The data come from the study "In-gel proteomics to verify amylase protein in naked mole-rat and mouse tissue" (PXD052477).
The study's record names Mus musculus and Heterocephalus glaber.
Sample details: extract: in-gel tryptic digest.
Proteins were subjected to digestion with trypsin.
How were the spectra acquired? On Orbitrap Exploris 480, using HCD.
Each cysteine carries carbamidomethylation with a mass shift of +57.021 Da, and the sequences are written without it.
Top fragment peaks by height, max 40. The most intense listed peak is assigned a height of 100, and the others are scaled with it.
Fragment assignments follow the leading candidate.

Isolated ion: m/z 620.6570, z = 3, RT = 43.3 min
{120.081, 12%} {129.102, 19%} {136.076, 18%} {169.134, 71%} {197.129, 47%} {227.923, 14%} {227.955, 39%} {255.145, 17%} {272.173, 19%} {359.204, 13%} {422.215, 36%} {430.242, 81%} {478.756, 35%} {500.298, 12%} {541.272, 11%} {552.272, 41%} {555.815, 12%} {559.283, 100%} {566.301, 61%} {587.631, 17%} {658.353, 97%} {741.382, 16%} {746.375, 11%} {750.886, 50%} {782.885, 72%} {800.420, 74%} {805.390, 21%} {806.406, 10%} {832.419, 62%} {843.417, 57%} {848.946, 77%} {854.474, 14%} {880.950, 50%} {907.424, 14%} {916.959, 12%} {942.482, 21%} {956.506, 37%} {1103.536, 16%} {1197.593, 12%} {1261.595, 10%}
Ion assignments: 120.081: F immonium | 169.134: a2+ | 197.129: b2+ | 255.145: y2-NH3+ | 272.173: y2+ | 359.204: y3+ | 430.242: y4+ | 500.298: internal-PVFR | 541.272: y5-H2O+ | 559.283: y5+ | 587.631: y15+++ | 658.353: y6+ | 750.886: y13-CH4SO++ | 782.885: y13++ | 800.420: y14-CH4SO++ | 805.390: y7+ | 832.419: y14++ | 843.417: b15++ | 848.946: y15-CH4SO++ | 854.474: y8-CH4SO+ | 880.950: y15++ | 942.482: b8+ | 1197.593: y11-CH4SO+ | 1261.595: y11+
Rank 1: VPVFRPMDLM[Oxidation]VEASPR
Estimated confidence: very strong, 99%
Molecular formula: C82H134N22O23S2
Calculated mass: 1858.9434 Da
Matched intensity: 72%
Bond coverage: 12 of 15
Observed mass: 1858.949 Da